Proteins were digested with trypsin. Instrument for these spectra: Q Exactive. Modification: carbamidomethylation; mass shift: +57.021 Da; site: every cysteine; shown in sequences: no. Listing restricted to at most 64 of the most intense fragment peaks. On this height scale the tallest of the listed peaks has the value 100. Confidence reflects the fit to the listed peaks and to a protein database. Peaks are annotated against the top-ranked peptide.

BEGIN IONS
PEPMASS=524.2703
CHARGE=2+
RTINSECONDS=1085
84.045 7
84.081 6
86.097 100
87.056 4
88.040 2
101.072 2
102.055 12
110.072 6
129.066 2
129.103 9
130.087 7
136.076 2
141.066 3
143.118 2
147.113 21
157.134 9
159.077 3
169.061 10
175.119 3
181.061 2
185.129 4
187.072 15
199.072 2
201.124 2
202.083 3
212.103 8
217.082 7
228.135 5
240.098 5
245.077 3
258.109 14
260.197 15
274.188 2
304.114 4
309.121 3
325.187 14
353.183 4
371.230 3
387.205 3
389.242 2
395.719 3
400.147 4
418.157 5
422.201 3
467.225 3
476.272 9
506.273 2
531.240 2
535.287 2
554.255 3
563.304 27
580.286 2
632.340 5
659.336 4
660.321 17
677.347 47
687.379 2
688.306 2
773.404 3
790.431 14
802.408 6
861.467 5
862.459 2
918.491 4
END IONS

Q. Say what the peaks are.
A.
84.045	Imm-E-H2O
84.081	Imm-K-NH3
86.097	Imm-L/I
87.056	Imm-N
101.072	internal GA-CO
102.055	a1
129.066	internal GA
129.103	y1-H2O
130.087	y1-NH3
147.113	y1
157.134	internal AL-CO
159.077	a2
169.061	b2-H2O
185.129	internal AL
187.072	b2
199.072	internal SE-H2O
202.083	internal NS
217.082	internal SE
228.135	internal LN
240.098	b3-H2O
258.109	b3
260.197	y2
304.114	internal SSE
353.183	b4-H2O
371.230	y3-H2O
387.205	y7-NH3^2
389.242	y3
395.719	y7^2
418.157	internal NSSE
467.225	b5-H2O
476.272	y4
554.255	b6-H2O
563.304	y5
659.336	y6-H2O
660.321	y6-NH3
677.347	y6
773.404	y7-NH3
790.431	y7
861.467	y8
862.459	y8 iso1
918.491	y9

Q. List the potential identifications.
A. EGALNSSEIK (0.99)